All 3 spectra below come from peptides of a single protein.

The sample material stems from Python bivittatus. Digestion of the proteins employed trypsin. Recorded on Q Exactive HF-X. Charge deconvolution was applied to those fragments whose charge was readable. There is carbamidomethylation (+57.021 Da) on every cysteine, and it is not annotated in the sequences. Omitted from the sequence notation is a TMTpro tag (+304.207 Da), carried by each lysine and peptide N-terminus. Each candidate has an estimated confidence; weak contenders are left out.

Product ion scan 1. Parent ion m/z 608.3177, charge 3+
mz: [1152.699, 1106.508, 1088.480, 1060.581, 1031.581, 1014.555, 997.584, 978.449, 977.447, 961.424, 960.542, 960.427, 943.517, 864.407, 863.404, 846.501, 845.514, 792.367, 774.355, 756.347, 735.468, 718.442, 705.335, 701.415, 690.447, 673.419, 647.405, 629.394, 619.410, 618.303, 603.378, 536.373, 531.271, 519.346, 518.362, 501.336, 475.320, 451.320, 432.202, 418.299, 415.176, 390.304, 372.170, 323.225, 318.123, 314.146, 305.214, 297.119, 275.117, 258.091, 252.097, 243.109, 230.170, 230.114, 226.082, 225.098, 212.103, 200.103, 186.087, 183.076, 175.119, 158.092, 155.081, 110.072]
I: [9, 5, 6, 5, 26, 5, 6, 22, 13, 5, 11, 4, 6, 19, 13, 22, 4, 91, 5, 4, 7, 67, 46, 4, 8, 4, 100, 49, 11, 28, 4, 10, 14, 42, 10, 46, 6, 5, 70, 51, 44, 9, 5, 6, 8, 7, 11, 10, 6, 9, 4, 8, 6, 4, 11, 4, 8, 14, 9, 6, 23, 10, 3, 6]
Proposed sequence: LTQAQNASSSVPCR (high)
Identified fragments: 175.119 y1, 432.202 y3, 531.271 y4, 618.303 y5, 705.335 y6, 792.367 y7, 863.404 y8, 977.447 y9, 418.299 b1, 519.346 b2, 647.405 b3, 718.442 b4, 846.501 b5, 960.542 b6, 1031.581 b7, 158.092 y1-NH3, 318.123 y2-NH3, 415.176 y3-NH3, 774.355 y7-H2O, 960.427 y9-NH3, 1088.480 y10-NH3, 501.336 b2-H2O, 629.394 b3-H2O, 701.415 b4-NH3, 943.517 b6-NH3, 1014.555 b7-NH3, 390.304 a1, 619.410 a3, 690.447 a4, 186.087 int(NA), 200.103 int(QA), 212.103 int(TQ-H2O), 230.114 int(TQ), 243.109 int(QN), 258.091 int(PC), 314.146 int(AQN), 305.214 whole tag

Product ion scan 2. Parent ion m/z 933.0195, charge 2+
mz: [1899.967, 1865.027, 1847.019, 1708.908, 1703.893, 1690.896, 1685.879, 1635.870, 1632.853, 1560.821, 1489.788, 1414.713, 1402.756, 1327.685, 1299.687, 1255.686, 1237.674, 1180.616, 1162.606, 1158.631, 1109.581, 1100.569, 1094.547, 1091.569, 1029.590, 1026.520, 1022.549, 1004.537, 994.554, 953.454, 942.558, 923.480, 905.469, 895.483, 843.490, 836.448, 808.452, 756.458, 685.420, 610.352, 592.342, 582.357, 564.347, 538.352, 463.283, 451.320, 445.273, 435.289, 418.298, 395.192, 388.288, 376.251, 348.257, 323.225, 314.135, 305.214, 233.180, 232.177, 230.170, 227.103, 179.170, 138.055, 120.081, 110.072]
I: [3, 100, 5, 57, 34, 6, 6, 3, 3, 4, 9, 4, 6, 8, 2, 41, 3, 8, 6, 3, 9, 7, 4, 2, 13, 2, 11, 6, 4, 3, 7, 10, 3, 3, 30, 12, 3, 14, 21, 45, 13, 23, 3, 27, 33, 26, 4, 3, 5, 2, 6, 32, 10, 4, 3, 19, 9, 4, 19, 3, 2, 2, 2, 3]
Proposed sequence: ASFPESVSAFSK (high)
Identified fragments: 451.320 y1, 538.352 y2, 685.420 y3, 756.458 y4, 843.490 y5, 942.558 y6, 1029.590 y7, 1158.631 y8, 1255.686 y9, 1402.756 y10, 1489.788 y11, 376.251 b1, 463.283 b2, 610.352 b3, 836.448 b5, 923.480 b6, 1022.549 b7, 1109.581 b8, 1180.616 b9, 1327.685 b10, 1414.713 b11, 1237.674 y9-H2O, 445.273 b2-H2O, 592.342 b3-H2O, 905.469 b6-H2O, 1004.537 b7-H2O, 1091.569 b8-H2O, 1162.606 b9-H2O, 348.257 a1, 435.289 a2, 582.357 a3, 808.452 a5, 895.483 a6, 994.554 a7, 1299.687 a10, 1865.027 p, 227.103 int(PE), 314.135 int(PES), 120.081 immonium F, 305.214 whole tag

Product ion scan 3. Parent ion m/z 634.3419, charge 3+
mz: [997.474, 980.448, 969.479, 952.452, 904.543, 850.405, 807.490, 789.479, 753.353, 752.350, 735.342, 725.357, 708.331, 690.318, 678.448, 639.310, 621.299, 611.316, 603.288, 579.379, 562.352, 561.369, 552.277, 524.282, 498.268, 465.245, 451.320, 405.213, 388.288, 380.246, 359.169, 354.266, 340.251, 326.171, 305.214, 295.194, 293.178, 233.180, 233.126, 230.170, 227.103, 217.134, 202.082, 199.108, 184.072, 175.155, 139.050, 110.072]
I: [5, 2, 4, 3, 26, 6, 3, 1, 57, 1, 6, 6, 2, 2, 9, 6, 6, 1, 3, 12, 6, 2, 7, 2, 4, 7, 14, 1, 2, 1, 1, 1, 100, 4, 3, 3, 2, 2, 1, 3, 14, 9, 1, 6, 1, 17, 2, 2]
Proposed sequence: CSSNPFPEVQK (high)
Identified fragments: 451.320 y1, 579.379 y2, 678.448 y3, 807.490 y4, 904.543 y5, 465.245 b1, 552.277 b2, 639.310 b3, 753.353 b4, 850.405 b5, 997.474 b6, 561.369 y2-H2O, 562.352 y2-NH3, 789.479 y4-H2O, 621.299 b3-H2O, 735.342 b4-H2O, 980.448 b6-NH3, 524.282 a2, 611.316 a3, 725.357 a4, 969.479 a6, 184.072 int(SN-H2O), 199.108 int(PE-CO), 202.082 int(SN), 227.103 int(PE), 326.171 int(PEV), 359.169 int(NPF), 305.214 whole tag

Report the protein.
Sorbin and SH3 domain-containing protein 2 isoform X1 (SORBS2, A0A9F5MUI1).

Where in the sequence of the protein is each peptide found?
LTQAQNASSSVPCR (190-203), CSSNPFPEVQK (1017-1027), ASFPESVSAFSK (1153-1164).

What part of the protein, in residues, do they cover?
Sequence coverage is 3% (37 of 1261 residues).